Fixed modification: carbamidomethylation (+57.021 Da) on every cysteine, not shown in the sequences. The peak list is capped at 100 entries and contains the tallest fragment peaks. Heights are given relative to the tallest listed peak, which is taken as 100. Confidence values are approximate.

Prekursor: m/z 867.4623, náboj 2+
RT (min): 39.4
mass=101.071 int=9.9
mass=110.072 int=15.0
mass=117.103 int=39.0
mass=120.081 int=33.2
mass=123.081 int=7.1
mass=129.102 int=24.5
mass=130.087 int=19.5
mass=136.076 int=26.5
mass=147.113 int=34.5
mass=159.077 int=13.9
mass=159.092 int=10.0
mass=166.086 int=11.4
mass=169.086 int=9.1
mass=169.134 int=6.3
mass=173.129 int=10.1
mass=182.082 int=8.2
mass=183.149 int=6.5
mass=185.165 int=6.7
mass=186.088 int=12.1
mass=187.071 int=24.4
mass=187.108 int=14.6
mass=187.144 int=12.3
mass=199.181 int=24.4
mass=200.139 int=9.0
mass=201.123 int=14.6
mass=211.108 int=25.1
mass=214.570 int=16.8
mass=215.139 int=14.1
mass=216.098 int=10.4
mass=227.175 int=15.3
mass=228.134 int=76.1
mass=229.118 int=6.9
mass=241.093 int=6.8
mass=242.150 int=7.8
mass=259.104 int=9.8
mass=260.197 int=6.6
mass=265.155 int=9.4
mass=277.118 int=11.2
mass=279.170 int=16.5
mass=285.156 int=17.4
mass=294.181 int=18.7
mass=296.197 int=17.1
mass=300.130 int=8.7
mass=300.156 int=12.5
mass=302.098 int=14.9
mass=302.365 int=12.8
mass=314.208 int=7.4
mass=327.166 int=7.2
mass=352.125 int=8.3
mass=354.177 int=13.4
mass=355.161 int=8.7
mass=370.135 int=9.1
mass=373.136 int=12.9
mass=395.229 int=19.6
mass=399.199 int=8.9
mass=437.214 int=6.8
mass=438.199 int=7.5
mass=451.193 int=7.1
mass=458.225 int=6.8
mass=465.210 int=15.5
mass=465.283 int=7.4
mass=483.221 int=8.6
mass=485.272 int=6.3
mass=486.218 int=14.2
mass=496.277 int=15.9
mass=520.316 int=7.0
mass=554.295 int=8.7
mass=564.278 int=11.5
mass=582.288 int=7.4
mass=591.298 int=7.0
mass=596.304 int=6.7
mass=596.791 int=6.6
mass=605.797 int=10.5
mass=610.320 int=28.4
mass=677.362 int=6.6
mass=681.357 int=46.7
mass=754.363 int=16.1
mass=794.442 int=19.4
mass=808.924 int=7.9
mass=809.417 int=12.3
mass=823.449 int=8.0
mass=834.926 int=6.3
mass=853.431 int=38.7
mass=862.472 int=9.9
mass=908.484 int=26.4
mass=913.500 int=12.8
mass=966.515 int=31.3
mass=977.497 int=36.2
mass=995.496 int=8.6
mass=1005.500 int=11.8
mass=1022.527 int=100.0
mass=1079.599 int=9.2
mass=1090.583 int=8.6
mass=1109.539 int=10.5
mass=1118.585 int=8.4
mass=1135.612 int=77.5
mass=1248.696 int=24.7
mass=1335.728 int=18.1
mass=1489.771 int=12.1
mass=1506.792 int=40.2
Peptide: VQGNSLINNLANTTFK
ID confidence: 0.99
Also possible: none in contention
Formula: C75H124N22O25; Backbone bonds with an ion: 14 of 15; Protein match: IcmX (IcmY) (icmX, Q5ZS30); Species: Legionella pneumophila; Measured neutral mass: 1732.910 Da; Residues whose order the peaks leave open: V1-Q2
Ions assigned: 147.11 (y1), 294.18 (y2), 395.23 (y3), 496.28 (y4), 610.32 (y5), 681.36 (y6), 794.44 (y7), 908.48 (y8), 1022.53 (y9), 1135.61 (y10), 1248.70 (y11), 1335.73 (y12), 1506.79 (y14), 228.13 (b2), 285.16 (b3), 399.20 (b4), 129.10 (y1-H2O), 130.09 (y1-NH3), 1005.50 (y9-NH3), 1118.59 (y10-NH3), 1489.77 (y14-NH3), 808.92 (y15-H2O²⁺), 211.11 (b2-NH3), 582.29 (b6-NH3), 809.42 (b8-NH3), 200.14 (a2), 173.13 (internal-SL-CO), 186.09 (internal-QG), 199.18 (internal-LI-CO), 201.12 (internal-SL), 216.10 (internal-NT), 227.18 (internal-LI), 241.09 (internal-GNS-H2O), 259.10 (internal-GNS), 296.20 (internal-SLI-H2O), 300.13 (internal-QGN), 314.21 (internal-SLI), 101.07 (Imm-Q), 120.08 (Imm-F)

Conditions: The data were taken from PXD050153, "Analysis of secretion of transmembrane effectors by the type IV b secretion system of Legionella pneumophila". Taxonomy: Legionella pneumophila. The proteins underwent trypsin digestion. The spectra come from Q Exactive, and fragmentation was by HCD.